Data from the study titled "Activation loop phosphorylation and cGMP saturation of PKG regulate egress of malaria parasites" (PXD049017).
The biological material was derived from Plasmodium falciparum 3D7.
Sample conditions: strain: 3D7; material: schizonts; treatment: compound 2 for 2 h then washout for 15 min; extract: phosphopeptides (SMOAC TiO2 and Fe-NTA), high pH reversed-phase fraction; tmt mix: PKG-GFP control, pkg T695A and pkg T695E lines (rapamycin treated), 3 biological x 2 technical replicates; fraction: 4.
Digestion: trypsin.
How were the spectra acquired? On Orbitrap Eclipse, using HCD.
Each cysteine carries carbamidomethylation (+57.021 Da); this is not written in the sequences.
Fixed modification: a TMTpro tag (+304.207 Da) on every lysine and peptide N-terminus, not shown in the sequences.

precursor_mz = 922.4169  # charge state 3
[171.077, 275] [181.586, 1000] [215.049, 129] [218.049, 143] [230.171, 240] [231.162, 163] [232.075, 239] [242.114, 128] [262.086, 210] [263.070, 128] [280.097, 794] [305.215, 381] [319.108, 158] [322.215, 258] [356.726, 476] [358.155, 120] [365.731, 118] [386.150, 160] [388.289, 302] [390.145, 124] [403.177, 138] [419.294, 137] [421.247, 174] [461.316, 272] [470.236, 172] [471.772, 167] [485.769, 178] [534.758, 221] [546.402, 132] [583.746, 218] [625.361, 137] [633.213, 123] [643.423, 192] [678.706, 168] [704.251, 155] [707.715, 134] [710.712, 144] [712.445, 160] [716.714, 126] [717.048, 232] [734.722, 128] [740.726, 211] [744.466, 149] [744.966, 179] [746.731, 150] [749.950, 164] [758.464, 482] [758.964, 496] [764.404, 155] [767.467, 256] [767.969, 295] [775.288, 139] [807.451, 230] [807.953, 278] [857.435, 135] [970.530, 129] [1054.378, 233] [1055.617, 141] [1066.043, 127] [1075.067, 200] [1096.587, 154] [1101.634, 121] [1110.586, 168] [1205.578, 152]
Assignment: RLS[Phospho]S[Phospho]EEIKPAGCCSAACT - highly likely
Modifications: phosphorylation on S3 and phosphorylation on S4; Chemical formula: C94[13C]14H185N27[15N]4O42P2S3; Monoisotopic mass: 2764.2282 Da; Error: +0.2 ppm; Share of listed intensity explained: 31%; Bonds covered: 4 of 17; Organism: Plasmodium falciparum; Neutral mass: 2764.229 Da
Assignments:
mz,ion
231.16,b1++
262.09,y2-H2O
280.10,y2
305.22,tag ion
319.11,internal-CSA
322.22,b3-H3PO4++
386.15,internal-PAGC
390.15,internal-CSAA
461.32,b1
470.24,b5-H3PO4++
534.76,b6-H3PO4++
546.40,a2
583.75,b6++
633.21,internal-PAGCCS
643.42,b3-H3PO4
807.45,b8-H3PO4++
807.95,b8-H3PO4++ M+1
1054.38,y10